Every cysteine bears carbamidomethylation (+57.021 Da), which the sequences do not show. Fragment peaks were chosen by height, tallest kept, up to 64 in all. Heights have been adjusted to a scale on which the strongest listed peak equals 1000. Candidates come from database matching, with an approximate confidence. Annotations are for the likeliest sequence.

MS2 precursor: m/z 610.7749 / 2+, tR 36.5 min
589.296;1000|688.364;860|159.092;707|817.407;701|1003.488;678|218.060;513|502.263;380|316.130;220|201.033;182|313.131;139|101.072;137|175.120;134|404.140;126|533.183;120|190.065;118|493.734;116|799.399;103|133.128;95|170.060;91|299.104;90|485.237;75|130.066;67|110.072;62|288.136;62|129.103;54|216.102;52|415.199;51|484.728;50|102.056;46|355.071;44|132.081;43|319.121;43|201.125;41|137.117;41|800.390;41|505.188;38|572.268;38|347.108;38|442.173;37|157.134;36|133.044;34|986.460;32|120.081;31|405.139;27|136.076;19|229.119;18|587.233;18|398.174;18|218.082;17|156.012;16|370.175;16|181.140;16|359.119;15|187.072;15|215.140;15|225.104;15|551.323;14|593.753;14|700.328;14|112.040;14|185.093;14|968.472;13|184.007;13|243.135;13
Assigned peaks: 102.056 [Imm-E]; 133.044 [Imm-C(cam)]; 159.092 [Imm-W]; 175.120 [y1]; 185.093 [int SP]; 190.065 [a2]; 201.125 [int EV-CO]; 218.060 [b2]; 229.119 [int EV]; 288.136 [int WE-CO]; 316.130 [int WE]; 404.140 [b3]; 415.199 [int WEV]; 485.237 [y4-NH3]; 493.734 [y8-NH3^2+]; 502.263 [y4]; 505.188 [a4]; 533.183 [b4]; 572.268 [y5-NH3]; 589.296 [y5]; 688.364 [y6]; 799.399 [y7-H2O]; 817.407 [y7]; 986.460 [y8-NH3]; 1003.488 [y8]
Assignment: GCWEVSPTER (high)
Modified residues: only the fixed ones
Calculated monoisotopic mass: 1219.5292 Da
Mass error: +5.0 ppm
Intensity explained: 79%
Bonds covered: 6 of 9
Source protein: Abnormal spindle-like microcephaly-associated protein (ASPM, Q8IZT6)
Species: Homo sapiens
Stretches of unproven order: G1-C2, P7-E9

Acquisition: The sample originates from Homo sapiens. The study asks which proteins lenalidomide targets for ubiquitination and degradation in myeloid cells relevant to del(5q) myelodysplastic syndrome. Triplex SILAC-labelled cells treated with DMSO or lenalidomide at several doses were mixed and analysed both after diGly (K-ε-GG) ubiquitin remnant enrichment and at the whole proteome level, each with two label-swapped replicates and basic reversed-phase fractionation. Recorded for this sample: extract: whole proteome; method: triplex SILAC (light/medium/heavy), basic reversed-phase fractionation, Q Exactive; silac mix: light DMSO, medium lenalidomide 1 uM, heavy lenalidomide 10 uM; fraction: 13. The digesting enzyme was trypsin. Method used for fragmentation: HCD.